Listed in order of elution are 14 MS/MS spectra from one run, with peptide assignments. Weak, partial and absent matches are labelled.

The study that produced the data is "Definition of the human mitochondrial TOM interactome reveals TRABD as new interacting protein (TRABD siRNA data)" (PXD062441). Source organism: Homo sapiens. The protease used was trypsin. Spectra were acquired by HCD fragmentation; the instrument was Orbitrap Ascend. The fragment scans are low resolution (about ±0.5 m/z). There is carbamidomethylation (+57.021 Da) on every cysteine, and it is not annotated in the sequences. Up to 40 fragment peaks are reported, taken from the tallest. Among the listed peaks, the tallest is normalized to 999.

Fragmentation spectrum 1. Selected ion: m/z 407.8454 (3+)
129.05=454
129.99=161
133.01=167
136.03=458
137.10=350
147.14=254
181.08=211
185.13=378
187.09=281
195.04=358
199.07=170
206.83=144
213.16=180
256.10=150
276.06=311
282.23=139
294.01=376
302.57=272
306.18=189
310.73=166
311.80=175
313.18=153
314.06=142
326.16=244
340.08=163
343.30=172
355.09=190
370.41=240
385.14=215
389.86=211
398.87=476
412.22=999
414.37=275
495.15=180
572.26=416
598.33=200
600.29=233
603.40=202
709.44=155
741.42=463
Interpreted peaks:
185.13 → y1
412.22 → y4
206.83 → y4^2+
572.26 → y5
709.44 → y6
495.15 → b5-H2O
355.09 → y3 or y6^2+
Peptide: HTGGCHCGAVR(+10)
Probability correct: 0.99
Lower-ranked matches: nothing close
Modifications: a heavy SILAC label on R11

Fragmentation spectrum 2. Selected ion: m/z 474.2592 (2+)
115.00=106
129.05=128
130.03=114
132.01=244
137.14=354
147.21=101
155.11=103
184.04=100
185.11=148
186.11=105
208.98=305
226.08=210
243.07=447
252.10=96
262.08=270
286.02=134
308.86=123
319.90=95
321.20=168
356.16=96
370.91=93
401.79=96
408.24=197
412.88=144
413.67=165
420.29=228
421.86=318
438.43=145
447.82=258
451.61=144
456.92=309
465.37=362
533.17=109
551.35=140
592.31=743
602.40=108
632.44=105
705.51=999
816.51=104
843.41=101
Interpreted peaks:
155.11 → y1
420.29 → y3
592.31 → y5
705.51 → y6
243.07 → b2
356.16 → b3
137.14 → y1-H2O
816.51 → y7-NH3
226.08 → b2-NH3
465.37 → parent-H2O^2+
Peptide: NQIGDK(+8)EK(+8)
Probability correct: 0.99
Lower-ranked matches: nothing close
Modifications: a heavy SILAC label on K6 and a heavy SILAC label on K8 | Protein's organism: Homo sapiens

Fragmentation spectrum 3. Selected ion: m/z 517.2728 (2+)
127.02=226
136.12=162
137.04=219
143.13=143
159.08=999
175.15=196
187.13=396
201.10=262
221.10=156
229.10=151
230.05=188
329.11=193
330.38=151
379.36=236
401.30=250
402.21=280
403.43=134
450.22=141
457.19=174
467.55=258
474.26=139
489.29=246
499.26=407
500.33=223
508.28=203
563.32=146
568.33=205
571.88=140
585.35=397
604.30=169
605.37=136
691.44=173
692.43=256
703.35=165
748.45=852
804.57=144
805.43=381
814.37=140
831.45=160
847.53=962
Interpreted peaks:
329.11 → y3
457.19 → y4
229.10 → y4^2+
585.35 → y5
748.45 → y6
847.53 → y7
187.13 → b2
568.33 → y5-NH3
159.08 → a2
508.28 → parent-H2O^2+
136.12 → Y immonium
Peptide: SVVYQQSSK(+8)
Probability correct: 0.99
Lower-ranked matches: nothing close
Modifications: a heavy SILAC label on K9 | Protein's organism: Homo sapiens

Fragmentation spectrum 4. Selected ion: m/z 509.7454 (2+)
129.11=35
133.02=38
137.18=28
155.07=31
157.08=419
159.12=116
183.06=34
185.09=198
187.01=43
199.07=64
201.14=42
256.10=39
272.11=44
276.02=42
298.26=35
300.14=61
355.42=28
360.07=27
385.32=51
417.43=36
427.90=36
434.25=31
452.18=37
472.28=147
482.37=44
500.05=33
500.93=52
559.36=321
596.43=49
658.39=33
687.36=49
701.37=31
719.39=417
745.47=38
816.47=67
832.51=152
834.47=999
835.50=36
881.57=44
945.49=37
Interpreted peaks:
298.26 → y2
385.32 → y3
472.28 → y4
559.36 → y5
719.39 → y6
834.47 → y7
300.14 → b3
701.37 → y6-H2O
157.08 → a2
272.11 → a3
185.09 → y1 or b2
500.93 → parent-H2O^2+
835.50 → y7 M+1
Peptide: ALDCSSSIR(+10)
Probability correct: 0.99
Lower-ranked matches: nothing close
Modifications: a heavy SILAC label on R9 | Protein's organism: Homo sapiens

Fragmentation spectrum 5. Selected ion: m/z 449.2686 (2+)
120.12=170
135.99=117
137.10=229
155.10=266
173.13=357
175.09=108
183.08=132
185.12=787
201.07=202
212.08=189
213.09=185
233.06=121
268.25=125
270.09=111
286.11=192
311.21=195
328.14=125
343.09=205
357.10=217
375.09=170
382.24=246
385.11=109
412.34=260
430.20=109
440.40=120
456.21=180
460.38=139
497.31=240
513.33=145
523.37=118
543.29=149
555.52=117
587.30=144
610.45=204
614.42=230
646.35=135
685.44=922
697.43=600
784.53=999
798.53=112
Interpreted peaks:
155.10 → y1
212.08 → y2
311.21 → y3
412.34 → y4
543.29 → y5
614.42 → y6
685.44 → y7
798.53 → y8
587.30 → b6
137.10 → y1-H2O
185.12 → a2
440.40 → parent-H2O^2+
Peptide: VIAAMTVGK(+8)
Probability correct: 0.99
Lower-ranked matches: nothing close
Modifications: a heavy SILAC label on K9 | Protein's organism: Homo sapiens

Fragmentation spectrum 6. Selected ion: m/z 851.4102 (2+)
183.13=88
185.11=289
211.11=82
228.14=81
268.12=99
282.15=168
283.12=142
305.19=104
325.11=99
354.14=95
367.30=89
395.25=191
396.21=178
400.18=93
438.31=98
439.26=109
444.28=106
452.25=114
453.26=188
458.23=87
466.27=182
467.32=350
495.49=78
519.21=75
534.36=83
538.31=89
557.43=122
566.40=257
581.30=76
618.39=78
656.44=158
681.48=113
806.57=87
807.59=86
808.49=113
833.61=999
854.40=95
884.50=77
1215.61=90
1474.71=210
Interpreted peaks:
185.11 → y1
458.23 → y4
557.43 → y5
656.44 → y6
884.50 → y8
1215.61 → y11
1474.71 → y14
228.14 → b2
211.11 → b2-NH3
268.12 → b3-NH3
354.14 → b4-H2O
Peptide: VQGSDSDEEVVVATTR(+10)
Probability correct: 0.90
Lower-ranked matches: nothing close
Modifications: a heavy SILAC label on R16 | Protein's organism: Homo sapiens

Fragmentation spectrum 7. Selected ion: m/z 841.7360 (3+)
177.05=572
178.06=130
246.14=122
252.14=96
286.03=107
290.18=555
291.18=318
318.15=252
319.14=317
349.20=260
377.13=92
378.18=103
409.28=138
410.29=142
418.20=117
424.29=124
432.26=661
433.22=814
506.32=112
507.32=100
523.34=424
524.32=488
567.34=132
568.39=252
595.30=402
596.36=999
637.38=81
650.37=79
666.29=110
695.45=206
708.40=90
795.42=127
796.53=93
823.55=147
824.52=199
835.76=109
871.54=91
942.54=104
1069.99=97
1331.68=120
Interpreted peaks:
252.14 → y2
349.20 → y3
708.40 → y8
871.54 → y9
942.54 → y10
1331.68 → y13
666.29 → y13^2+
1069.99 → y19^2+
286.03 → b3
795.42 → b7
418.20 → y4-H2O
835.76 → parent-H2O^3+
Peptide: VGEVCHITCK(+8)PEYAYGSAGSPPK(+8)
Probability correct: 0.90
Lower-ranked matches: nothing close
Modifications: a heavy SILAC label on K10 and a heavy SILAC label on K23 | Protein's organism: Homo sapiens

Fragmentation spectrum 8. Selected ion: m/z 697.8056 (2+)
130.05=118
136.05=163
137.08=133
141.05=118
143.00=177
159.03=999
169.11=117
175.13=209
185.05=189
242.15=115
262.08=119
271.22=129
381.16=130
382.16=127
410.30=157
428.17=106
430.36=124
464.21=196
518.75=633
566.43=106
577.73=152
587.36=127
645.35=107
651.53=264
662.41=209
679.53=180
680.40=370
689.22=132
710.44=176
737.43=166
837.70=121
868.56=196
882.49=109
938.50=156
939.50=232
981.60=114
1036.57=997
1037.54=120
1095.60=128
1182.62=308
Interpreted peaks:
464.21 → y4
737.43 → y6
868.56 → y7
939.50 → y8
1036.57 → y9
518.75 → y9^2+
428.17 → a4
689.22 → parent-H2O^2+
159.03 → W immonium
1037.54 → y9 M+1
Peptide: DGWPAMCIHGDK(+8)
Probability correct: 0.99
Lower-ranked matches: nothing close
Modifications: a heavy SILAC label on K12 | Protein's organism: Homo sapiens

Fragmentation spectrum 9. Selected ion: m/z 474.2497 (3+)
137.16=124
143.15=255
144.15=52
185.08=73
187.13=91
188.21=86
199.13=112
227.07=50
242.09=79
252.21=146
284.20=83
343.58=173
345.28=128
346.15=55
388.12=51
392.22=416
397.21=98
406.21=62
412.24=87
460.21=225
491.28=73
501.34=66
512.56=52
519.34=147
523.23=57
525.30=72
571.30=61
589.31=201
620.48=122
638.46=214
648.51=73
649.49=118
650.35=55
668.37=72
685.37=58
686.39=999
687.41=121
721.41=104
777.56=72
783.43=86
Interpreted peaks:
185.08 → y1
242.09 → y2
187.13 → y3^2+
460.21 → y4
589.31 → y5
686.39 → y6
343.58 → y6^2+
783.43 → y7
392.22 → y7^2+
284.20 → b2
397.21 → b3
199.13 → b3^2+
638.46 → b6
571.30 → y5-H2O
668.37 → y6-H2O
687.41 → y6 M+1
Peptide: FK(+8)IPGSPPESMGR(+10)
Probability correct: 0.99
Lower-ranked matches: nothing close
Modifications: a heavy SILAC label on K2 and a heavy SILAC label on R13 | Protein's organism: Homo sapiens

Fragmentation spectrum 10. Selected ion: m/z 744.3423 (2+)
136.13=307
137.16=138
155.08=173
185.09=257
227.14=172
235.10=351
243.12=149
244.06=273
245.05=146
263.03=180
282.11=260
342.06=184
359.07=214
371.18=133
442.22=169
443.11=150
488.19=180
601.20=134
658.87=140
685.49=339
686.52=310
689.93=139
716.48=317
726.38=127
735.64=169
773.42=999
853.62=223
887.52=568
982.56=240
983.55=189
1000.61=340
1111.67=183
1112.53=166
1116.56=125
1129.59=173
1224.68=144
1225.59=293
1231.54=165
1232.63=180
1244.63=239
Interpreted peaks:
185.09 → y1
371.18 → y2
442.22 → y3
773.42 → y6
887.52 → y7
1000.61 → y8
1129.59 → y9
1244.63 → y10
244.06 → b2
359.07 → b3
488.19 → b4
601.20 → b5
1111.67 → y9-H2O
227.14 → b2-NH3
342.06 → b3-NH3
735.64 → parent-H2O^2+
136.13 → Y immonium
Peptide: DQDELNPYAAWR(+10)
Probability correct: 0.99
Lower-ranked matches: nothing close
Modifications: a heavy SILAC label on R12 | Protein's organism: Homo sapiens

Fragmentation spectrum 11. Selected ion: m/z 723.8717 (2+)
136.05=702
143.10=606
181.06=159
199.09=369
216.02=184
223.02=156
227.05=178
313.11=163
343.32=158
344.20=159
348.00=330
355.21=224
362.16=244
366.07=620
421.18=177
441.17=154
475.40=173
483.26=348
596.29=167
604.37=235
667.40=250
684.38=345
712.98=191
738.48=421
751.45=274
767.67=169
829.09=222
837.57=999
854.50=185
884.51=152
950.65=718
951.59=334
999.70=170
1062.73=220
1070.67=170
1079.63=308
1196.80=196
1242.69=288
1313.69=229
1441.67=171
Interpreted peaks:
355.21 → y3
483.26 → y4
596.29 → y5
667.40 → y6
738.48 → y7
837.57 → y8
950.65 → y9
1196.80 → y11
366.07 → b3
223.02 → a2
951.59 → y9 M+1
Peptide: YSDMIVAAIQAEK(+8)
Probability correct: 0.99
Lower-ranked matches: nothing close
Modifications: a heavy SILAC label on K13 | Protein's organism: Homo sapiens

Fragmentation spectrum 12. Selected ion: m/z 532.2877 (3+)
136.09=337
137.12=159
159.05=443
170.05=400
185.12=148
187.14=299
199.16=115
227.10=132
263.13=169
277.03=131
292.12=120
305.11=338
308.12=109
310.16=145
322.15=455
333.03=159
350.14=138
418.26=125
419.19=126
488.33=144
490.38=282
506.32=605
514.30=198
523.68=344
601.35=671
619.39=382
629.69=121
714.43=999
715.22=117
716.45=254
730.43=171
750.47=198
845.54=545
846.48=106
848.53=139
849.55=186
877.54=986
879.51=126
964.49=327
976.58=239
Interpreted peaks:
185.12 → y1
419.19 → y3
506.32 → y4
619.39 → y5
310.16 → y5^2+
750.47 → y6
879.51 → y7
490.38 → b4
716.45 → b6
845.54 → b7
976.58 → b8
488.33 → y4-H2O
263.13 → b2-NH3
136.09 → Y immonium
846.48 → b7 M+1
Peptide: IR(+10)PLPEEMLSYAR(+10)
Probability correct: 0.99
Lower-ranked matches: nothing close
Modifications: a heavy SILAC label on R2 and a heavy SILAC label on R13 | Protein's organism: Homo sapiens

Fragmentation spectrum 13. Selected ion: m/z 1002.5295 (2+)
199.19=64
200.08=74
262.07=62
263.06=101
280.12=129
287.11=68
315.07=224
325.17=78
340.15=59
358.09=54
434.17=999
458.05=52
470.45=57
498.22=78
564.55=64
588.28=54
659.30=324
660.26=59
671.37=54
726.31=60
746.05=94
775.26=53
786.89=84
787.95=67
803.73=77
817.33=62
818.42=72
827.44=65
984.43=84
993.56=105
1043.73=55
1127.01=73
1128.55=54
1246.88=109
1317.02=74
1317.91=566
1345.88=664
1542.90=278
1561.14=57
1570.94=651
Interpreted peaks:
434.17 → y4
659.30 → y6
818.42 → b7
1246.88 → b12
1345.88 → b13
1570.94 → b15
827.44 → y8-H2O
1317.91 → a13
1542.90 → a15
263.06 → b2-NH3 or y2-NH3
280.12 → y2 or b2
993.56 → parent-H2O^2+
660.26 → y6 M+1
Peptide: LR(+10)PLLSQLGGNSVPQPGCT
Probability correct: 0.90
Lower-ranked matches: nothing close
Modifications: a heavy SILAC label on R2 | Protein's organism: Homo sapiens

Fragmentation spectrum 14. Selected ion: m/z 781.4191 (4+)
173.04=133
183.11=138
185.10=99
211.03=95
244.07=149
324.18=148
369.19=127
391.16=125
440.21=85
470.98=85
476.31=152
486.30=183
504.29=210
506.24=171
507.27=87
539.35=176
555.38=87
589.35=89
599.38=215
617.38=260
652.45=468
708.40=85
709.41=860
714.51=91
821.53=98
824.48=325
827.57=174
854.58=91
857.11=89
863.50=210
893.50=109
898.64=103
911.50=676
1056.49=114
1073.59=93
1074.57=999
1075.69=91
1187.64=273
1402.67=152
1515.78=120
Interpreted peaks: no ion series assigned
Peptide: no confident match